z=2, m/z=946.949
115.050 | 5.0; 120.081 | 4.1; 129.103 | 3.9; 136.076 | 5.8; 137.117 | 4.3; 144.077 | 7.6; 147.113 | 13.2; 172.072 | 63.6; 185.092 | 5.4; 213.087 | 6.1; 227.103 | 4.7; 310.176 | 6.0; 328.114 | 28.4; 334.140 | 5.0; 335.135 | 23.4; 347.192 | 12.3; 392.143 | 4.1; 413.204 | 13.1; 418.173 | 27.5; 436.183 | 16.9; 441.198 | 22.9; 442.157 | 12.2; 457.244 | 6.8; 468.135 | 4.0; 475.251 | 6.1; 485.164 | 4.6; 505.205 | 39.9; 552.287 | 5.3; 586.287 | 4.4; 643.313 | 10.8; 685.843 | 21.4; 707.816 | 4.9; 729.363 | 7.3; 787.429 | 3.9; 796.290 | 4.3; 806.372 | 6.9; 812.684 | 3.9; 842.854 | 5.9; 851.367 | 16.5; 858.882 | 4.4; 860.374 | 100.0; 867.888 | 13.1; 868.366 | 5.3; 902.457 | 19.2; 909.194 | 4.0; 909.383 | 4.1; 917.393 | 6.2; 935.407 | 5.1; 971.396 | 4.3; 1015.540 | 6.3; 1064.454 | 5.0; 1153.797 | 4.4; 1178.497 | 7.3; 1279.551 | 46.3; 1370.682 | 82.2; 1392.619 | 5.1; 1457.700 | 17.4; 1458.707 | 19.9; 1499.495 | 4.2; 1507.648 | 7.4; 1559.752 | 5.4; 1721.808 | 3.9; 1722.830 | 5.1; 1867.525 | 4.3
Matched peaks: 147.113 y1, 347.192 y3, 475.251 y4, 787.429 y7, 902.457 y8, 1015.540 y9, 1370.682 y12, 685.843 y12++, 1457.700 y13, 729.363 y13++, 1721.808 y15, 172.072 b1, 335.135 b2, 436.183 b3, 129.103 y1-H2O, 457.244 y4-H2O, 418.173 b3-H2O, 505.205 b4-H2O, 144.077 a1, 185.092 internal-SP, 227.103 internal-PE, 136.076 Y immonium, 1458.707 y13 13C
Best candidate: (carb)-QYTSPEEIDAQLQAEK 99%
Theoretical neutral mass: 1891.8800 Da
Matched intensity: 50%
Protein match: 28 kDa heat- and acid-stable phosphoprotein (PDAP1, Q13442)
Location: 16-31
Protein's organism: Homo sapiens
Order not fixed by the main ion series: P5-E7, A10-L12, A14-E15

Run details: The specimen is from Homo sapiens. The sample: material: cells; strain: 143B.TK- and its rho0 derivative (mixed); method: SILAC labelling, Q Exactive; silac mix: rho0 cells versus parental 143B.TK- cells; extract: TiO2 phosphopeptide enrichment. The proteins had been digested by trypsin. How were the ions fragmented? By HCD.